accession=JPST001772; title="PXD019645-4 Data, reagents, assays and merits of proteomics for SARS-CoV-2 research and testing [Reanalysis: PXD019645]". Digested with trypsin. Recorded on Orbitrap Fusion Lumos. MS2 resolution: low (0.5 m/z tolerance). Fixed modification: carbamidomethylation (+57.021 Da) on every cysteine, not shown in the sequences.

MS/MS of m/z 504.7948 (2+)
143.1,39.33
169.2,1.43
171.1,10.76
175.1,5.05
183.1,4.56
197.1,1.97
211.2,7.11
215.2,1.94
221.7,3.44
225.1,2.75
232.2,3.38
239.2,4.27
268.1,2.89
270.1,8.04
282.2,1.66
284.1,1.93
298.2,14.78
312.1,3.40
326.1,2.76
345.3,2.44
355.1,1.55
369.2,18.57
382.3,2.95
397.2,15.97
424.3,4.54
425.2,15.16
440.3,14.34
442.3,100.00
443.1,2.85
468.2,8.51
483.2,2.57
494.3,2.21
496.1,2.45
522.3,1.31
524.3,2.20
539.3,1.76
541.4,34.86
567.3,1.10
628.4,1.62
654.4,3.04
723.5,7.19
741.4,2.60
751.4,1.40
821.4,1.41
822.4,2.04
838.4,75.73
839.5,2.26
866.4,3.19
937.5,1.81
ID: APELGVPGIR (prob. 95%); or APEGLVPGIR (prob. 5%)
Chemical formula: C45H77N13O13; Backbone bonds with an ion: 5 of 9; Measured neutral mass: 1007.575 Da; Residues whose order the peaks leave open: A1-E3, L4-G5, G8-I9
Ions assigned, assuming the first:
y1: 175.1
a3: 270.1
b3: 298.2
y3: 345.3
y4-H2O: 424.3
y4-NH3: 425.2
a5: 440.3
y4: 442.3
b5: 468.2
y5-NH3: 524.3
y5: 541.4
b6: 567.3
y8-H2O: 822.4